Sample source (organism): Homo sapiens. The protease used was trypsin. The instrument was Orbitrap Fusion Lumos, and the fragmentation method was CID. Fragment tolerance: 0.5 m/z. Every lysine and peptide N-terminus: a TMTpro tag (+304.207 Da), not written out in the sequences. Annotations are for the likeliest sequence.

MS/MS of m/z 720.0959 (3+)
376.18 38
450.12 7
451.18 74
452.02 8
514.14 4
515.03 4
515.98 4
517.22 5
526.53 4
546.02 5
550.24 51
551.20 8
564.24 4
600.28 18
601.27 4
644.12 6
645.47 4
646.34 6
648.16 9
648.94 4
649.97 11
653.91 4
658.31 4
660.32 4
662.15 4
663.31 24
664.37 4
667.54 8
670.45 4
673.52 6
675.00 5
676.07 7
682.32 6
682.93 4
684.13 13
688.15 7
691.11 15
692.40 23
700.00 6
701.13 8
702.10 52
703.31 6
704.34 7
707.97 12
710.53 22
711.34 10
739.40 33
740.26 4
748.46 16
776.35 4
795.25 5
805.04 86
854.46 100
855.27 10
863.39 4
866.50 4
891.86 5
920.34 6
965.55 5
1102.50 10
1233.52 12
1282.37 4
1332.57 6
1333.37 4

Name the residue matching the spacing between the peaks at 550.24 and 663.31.
The spacing comes out at 113.07. That corresponds to leucine or isoleucine (L/I), residue mass 113.08.

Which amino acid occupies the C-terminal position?
That is lysine (K).

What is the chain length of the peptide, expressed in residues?
17 residues.

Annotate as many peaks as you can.
451.18,y1 +K
550.24,y2 +V
663.31,y3 +L
776.35,y4 +L
863.39,y5 +S
653.91,y10++
682.32,y11++ +G
891.86,y16++
376.18,b1 +A
795.25,b6
965.55,b8 +GL
648.16,b12++
748.46,b14++ +SL
805.04,b15++ +L
854.46,b16++ +V
646.34,y3-NH3
739.40,b14-H2O++
452.02,y1 13C
551.20,y2 13C
664.37,y3 13C

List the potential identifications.
  APPGPAGLSGGESLLVK | very strong, 99%

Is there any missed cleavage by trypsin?
The peptide contains none.

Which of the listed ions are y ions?
y1, y2, y3, y4, y5, y10, y11 and y16.

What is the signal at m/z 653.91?
Ion: y10++. m/z: 653.91. Corresponds to the last 10 residues (LSGGESLLVK), charge 2+.